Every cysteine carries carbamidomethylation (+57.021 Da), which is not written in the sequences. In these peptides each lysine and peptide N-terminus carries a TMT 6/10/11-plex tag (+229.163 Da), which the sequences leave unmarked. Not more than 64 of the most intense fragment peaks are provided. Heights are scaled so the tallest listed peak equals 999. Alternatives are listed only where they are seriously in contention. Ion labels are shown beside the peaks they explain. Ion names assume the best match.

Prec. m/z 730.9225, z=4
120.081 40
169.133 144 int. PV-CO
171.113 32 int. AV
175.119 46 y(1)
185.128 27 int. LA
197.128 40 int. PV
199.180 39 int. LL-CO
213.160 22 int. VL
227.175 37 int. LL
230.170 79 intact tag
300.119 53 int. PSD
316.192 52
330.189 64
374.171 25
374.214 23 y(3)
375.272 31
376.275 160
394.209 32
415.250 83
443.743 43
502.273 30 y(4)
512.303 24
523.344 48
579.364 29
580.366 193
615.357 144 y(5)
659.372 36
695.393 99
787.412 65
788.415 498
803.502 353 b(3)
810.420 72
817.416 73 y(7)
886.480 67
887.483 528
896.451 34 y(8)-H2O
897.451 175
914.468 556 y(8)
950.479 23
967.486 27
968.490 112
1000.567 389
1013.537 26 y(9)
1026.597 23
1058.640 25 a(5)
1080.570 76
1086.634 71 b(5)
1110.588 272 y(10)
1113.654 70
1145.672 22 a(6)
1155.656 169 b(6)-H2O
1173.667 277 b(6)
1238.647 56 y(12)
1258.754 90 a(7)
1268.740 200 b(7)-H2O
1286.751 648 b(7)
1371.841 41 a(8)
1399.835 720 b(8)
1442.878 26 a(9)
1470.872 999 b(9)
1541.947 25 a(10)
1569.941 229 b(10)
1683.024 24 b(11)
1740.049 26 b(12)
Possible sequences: {"KTDPWSLLAVLGAPVPSDLQAQR": 0.99}
Theoretical neutral mass: 2919.6588 Da | Cleavages seen: 17 of 22 | Species: Homo sapiens | Measured neutral mass: 2919.661 Da | Residues whose order the peaks leave open: K1-D3, P4-W5, S17-D18, A21-Q22

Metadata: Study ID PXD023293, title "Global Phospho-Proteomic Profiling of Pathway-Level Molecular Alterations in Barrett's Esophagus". The sample was sourced from Homo sapiens. Sample details: material: esophageal biopsy; multiplexed: Barrett's esophagus, paired adjacent normal and non-Barrett's control biopsies. Protease for the digest: trypsin. MS used: Q Exactive HF-X. Charge deconvolution was applied to those fragments whose charge was readable.